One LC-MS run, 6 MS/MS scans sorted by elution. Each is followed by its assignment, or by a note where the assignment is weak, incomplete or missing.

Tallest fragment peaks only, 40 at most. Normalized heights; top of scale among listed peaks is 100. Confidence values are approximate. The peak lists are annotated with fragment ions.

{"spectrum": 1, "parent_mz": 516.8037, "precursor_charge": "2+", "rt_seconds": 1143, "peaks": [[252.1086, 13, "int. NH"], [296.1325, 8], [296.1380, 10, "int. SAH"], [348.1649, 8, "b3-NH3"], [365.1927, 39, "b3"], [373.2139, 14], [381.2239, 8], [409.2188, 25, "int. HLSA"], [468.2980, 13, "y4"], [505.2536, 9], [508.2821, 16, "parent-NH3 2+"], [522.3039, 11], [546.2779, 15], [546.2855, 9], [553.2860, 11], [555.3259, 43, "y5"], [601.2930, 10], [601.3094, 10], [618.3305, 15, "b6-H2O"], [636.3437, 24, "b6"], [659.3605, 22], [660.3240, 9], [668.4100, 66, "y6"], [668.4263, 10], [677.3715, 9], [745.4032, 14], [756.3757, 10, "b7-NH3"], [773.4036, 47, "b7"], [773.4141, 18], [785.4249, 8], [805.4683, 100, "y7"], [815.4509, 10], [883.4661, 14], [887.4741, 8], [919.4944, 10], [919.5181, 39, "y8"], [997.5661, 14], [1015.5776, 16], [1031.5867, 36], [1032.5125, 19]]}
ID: INHLSAHLK
Confidence in the match: 99%
Also possible: none in contention

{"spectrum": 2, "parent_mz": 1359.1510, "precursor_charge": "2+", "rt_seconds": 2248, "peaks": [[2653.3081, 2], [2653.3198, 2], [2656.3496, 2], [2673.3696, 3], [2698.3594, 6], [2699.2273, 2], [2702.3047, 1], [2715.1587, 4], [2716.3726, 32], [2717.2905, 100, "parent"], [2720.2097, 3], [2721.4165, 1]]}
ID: YSNNNETIM(+15.99)VAPAGGFYSNPELGKK
Confidence in the match: 60%
Also possible: none in contention

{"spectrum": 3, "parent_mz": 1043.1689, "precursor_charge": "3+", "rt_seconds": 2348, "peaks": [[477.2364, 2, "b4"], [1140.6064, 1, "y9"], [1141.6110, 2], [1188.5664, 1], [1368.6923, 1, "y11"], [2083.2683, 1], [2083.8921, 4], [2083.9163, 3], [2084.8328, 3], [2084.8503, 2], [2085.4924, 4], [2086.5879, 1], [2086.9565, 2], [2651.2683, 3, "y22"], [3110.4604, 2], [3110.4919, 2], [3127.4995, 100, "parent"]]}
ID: YEAIIYEDGKDADYINNPQSYNIYKK
Confidence in the match: 60%
Also possible: none in contention

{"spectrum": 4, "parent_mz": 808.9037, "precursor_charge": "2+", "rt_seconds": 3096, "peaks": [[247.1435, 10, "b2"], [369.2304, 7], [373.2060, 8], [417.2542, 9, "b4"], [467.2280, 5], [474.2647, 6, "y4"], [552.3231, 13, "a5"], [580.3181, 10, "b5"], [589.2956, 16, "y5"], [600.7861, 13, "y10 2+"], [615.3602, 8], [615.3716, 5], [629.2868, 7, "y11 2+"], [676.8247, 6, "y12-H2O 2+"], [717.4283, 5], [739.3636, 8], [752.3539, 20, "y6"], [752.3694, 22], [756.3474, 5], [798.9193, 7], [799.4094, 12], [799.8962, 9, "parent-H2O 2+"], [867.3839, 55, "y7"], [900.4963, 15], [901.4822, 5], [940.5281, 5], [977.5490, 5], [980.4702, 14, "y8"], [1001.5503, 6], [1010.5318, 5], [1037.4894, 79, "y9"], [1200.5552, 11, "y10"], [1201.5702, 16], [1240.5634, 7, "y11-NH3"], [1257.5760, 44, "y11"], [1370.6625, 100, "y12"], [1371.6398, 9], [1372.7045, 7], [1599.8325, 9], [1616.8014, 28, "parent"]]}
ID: FVLGYGLDYDELGR
Confidence in the match: 99%
Also possible: none in contention

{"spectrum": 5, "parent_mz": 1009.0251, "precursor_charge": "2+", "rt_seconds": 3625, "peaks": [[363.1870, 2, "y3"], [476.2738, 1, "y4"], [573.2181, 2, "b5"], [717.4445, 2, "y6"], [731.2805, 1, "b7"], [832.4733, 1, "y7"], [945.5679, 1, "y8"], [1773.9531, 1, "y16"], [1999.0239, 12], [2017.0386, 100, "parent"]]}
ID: ENVDDASLDILDKILSEK
Confidence in the match: 90%
Also possible: none in contention

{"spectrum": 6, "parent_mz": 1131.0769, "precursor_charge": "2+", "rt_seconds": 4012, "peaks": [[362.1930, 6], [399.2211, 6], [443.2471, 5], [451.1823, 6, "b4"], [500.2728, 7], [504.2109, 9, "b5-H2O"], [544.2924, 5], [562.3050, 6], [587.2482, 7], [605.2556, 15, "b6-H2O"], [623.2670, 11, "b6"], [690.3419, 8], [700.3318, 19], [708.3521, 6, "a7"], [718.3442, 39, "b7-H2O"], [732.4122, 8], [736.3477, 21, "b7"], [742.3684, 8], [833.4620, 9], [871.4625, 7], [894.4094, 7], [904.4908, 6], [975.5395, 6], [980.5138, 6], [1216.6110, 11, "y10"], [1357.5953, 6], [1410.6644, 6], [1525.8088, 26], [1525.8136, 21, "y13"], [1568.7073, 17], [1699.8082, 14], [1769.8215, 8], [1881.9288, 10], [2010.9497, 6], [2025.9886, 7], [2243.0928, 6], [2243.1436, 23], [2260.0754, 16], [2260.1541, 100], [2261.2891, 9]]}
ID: DSFTATLPLVEEYTIGLTYK
Confidence in the match: 60%
Also possible: none in contention

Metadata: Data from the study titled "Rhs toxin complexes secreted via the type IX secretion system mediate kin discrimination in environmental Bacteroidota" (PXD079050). Derived from Chryseobacterium nematophagum. Experimental condition: material: culture supernatant (secreted proteins); time: overnight culture; extract: TCA precipitation. Protease used: trypsin. MS used: timsTOF HT.